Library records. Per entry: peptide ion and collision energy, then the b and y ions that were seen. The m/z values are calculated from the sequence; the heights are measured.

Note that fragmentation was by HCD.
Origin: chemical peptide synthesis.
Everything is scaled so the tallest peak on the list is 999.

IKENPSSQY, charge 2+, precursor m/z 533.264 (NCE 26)
581.257 <999> "y5"
182.081 <947> "y1"
884.447 <883> "b8"
485.272 <625> "b4"
669.357 <407> "b6"
756.389 <391> "b7"
242.186 <310> "b2"
442.727 <291> "b8++"
310.140 <286> "y2"
952.437 <260> "y8"
397.172 <162> "y3"
371.229 <114> "b3"
824.342 <111> "y7"
335.182 <94> "b6++"
378.698 <79> "b7++"
695.299 <77> "y6"
582.325 <68> "b5"
484.204 <66> "y4"
291.666 <8> "b5++"

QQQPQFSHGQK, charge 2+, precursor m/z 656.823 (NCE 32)
928.464 <999> "y8"
257.124 <398> "b2"
464.735 <248> "y8++"
332.193 <178> "y3"
556.284 <163> "y5"
703.352 <154> "y6"
385.183 <142> "b3"
469.252 <87> "y4"
1056.522 <77> "y9"
147.113 <75> "y1"
583.771 <44> "b10++"
831.411 <42> "y7"
275.171 <33> "y2"
482.236 <27> "b4"

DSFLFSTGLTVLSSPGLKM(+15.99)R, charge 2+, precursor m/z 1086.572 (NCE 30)
350.135 <999> "b3"
463.219 <688> "b4"
1004.556 <633> "y9"
891.472 <566> "y8"
1204.672 <552> "y11"
717.408 <440> "y6"
1103.624 <414> "y10"
1374.777 <401> "y13"
1562.857 <370> "y15"
610.287 <310> "b5"
804.440 <212> "y7"
1317.756 <204> "y12"
912.008 <156> "y17++"
1475.825 <152> "y14"
697.319 <129> "b6"
1709.925 <128> "y16"
175.119 <124> "y1"
1069.520 <112> "b10"
855.466 <97> "y16++"
450.249 <97> "y3"
781.932 <93> "y15++"

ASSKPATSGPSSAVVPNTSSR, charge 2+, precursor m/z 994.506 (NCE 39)
661.326 <999> "y6"
1614.808 <708> "y17"
1258.639 <534> "y13"
1345.671 <423> "y14"
1201.617 <382> "y12"
760.395 <336> "y7"
1446.718 <188> "y15"
930.500 <180> "y9"
859.463 <172> "y8"
175.119 <155> "y1"
1017.532 <138> "y10"
1517.755 <121> "y16"
349.183 <110> "y3"
471.256 <91> "b5"
1104.564 <86> "y11"
450.231 <79> "y4"
1327.685 <48> "b15"
262.151 <45> "y2"
159.076 <27> "b2"
564.274 <25> "y5"

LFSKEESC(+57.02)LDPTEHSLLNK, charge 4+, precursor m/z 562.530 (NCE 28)
662.986 <999> "y17+++"
662.987 <999> "b17+++"
519.783 <780> "y9++"
712.009 <555> "y18+++"
261.156 <226> "y2"
261.160 <226> "b2"
577.296 <209> "y10++"
633.838 <114> "y11++"
886.412 <98> "y15++"
147.113 <95> "y1"
633.975 <85> "y16+++"
711.415 <75> "y6"
757.369 <66> "y13++"
574.356 <61> "y5"
713.853 <46> "y12++"
1038.558 <45> "y9"
356.211 <42> "y6++"
476.238 <37> "y12+++"
981.435 <36> "b8"
244.166 <33> "y4++"
346.857 <32> "y9+++"

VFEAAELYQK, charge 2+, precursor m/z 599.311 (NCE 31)
951.478 <999> "y8"
247.144 <739> "b2"
822.436 <712> "y7"
751.398 <368> "y6"
438.235 <269> "y3"
1098.547 <211> "y9"
551.319 <201> "y4"
680.361 <193> "y5"
376.187 <185> "b3"
147.113 <136> "y1"
275.171 <130> "y2"
549.777 <61> "y9++"
447.224 <58> "b4"
647.304 <23> "b6"
760.388 <21> "b7"
518.261 <19> "b5"
476.243 <9> "y8++"

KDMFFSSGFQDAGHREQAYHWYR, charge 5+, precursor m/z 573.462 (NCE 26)
703.321 <999> "y17+++"
674.310 <990> "y16+++"
522.238 <642> "b4"
655.303 <579> "y15+++"
606.280 <525> "y14+++"
732.332 <511> "y18+++"
563.594 <481> "y13+++"
669.307 <440> "b5"
525.252 <344> "y12+++"
844.887 <265> "y13++"
175.119 <213> "y1"
524.262 <210> "y3"
787.374 <180> "y12++"
900.392 <176> "b8"
756.339 <138> "b6"
751.855 <138> "y11++"
375.170 <124> "b3"
723.345 <118> "y10++"
244.129 <81> "b2"
378.673 <51> "b6++"

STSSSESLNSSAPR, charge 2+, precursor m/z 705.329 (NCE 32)
831.432 <999> "y8"
1047.506 <705> "y10"
960.474 <598> "y9"
1221.571 <567> "y12"
631.316 <551> "y6"
272.172 <534> "y2"
1134.539 <531> "y11"
744.400 <508> "y7"
189.087 <381> "b2"
517.273 <278> "y5"
343.209 <202> "y3"
430.241 <186> "y4"
175.119 <116> "y1"

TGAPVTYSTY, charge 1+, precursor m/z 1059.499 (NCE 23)
830.393 <999> "y7"
690.346 <813> "b7"
777.378 <382> "b8"
878.425 <328> "b9"
527.282 <326> "b6"
634.272 <318> "y5"
426.235 <283> "b5"
901.430 <134> "y8"
370.161 <49> "y3"
327.166 <34> "b4"
533.224 <30> "y4"
283.129 <19> "y2"
733.340 <12> "y6"
230.114 <11> "b3"
958.452 <10> "y9"

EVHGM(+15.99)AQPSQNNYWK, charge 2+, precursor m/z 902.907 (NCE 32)
1036.485 <999> "y8"
366.177 <518> "b3"
769.330 <487> "b7"
333.192 <450> "y2"
788.852 <430> "y13++"
1439.637 <195> "y12"
1235.580 <191> "y10"
423.199 <186> "b4"
641.271 <165> "b6"
570.234 <154> "b5"
496.255 <144> "y3"
477.211 <130> "b9++"
147.113 <127> "y1"
724.341 <123> "y5"
610.298 <109> "y4"
655.283 <74> "b12++"
736.815 <72> "b13++"
939.432 <70> "y7"
1164.543 <64> "y9"
1081.473 <61> "b10"
1472.622 <60> "b13"
852.400 <53> "y6"
1382.616 <47> "y11"
838.386 <46> "y14++"
1309.559 <44> "b12"
598.262 <41> "b11++"
1195.516 <34> "b11"
953.415 <27> "b9"
829.854 <15> "b14++"
385.169 <14> "b7++"

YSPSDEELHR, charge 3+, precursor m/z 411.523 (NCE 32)
885.406 <999> "y7"
175.119 <454> "y1"
798.374 <437> "y6"
491.733 <402> "y8++"
683.347 <372> "y5"
312.178 <360> "y2"
425.262 <348> "y3"
554.305 <321> "y4"
443.207 <255> "y7++"
251.103 <209> "b2"
399.691 <94> "y6++"
213.135 <69> "y3++"
156.593 <52> "y2++"
342.177 <49> "y5++"
535.249 <39> "y9++"
982.459 <9> "y8"
277.656 <7> "y4++"

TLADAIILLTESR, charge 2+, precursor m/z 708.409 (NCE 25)
831.493 <999> "y7"
718.409 <808> "y6"
1201.679 <621> "y11"
605.325 <615> "y5"
215.139 <539> "b2"
492.241 <512> "y4"
944.578 <504> "y8"
585.324 <474> "b6"
472.240 <314> "b5"
1130.642 <291> "y10"
698.408 <221> "b7"
401.203 <187> "b4"
1015.615 <184> "y9"
175.119 <177> "y1"
286.176 <170> "b3"
391.194 <112> "y3"
262.151 <97> "y2"